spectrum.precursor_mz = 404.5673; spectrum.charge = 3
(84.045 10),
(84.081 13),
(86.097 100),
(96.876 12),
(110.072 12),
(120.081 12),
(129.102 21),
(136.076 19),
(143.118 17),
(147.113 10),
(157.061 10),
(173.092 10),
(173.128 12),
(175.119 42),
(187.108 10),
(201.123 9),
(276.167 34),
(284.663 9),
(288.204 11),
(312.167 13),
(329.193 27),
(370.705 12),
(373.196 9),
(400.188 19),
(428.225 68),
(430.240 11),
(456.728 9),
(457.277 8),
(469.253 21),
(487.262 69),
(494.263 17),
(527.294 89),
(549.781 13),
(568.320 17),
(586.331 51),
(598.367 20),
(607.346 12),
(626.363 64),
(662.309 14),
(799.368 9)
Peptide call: RGVDVVVGTPGR (secure)
Formula: C51H90N18O16
Mass error: +1.5 ppm
Matched intensity: 53%
Bonds covered: 7 of 11
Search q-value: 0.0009
Stretches of unproven order: R1-D4, P10-G11
Peaks accounted for: y1+ (175.119), y6-H2O++ (284.663), y3-NH3+ (312.167), y3+ (329.193), b4+ (428.225), y4+ (430.240), y5-H2O+ (469.253), y5+ (487.262), b5+ (527.294), y6-H2O+ (568.320), y6+ (586.331), a6+ (598.367), b6+ (626.363)

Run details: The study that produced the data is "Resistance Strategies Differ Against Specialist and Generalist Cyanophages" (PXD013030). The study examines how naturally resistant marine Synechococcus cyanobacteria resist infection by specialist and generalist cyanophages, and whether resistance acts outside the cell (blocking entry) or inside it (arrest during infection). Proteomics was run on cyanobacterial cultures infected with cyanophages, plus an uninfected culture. Sample details: organism: Synechococcus; treatment: cyanophage infection. Proteins were proteolysed with trypsin. Instrument = Q Exactive; fragmentation = HCD.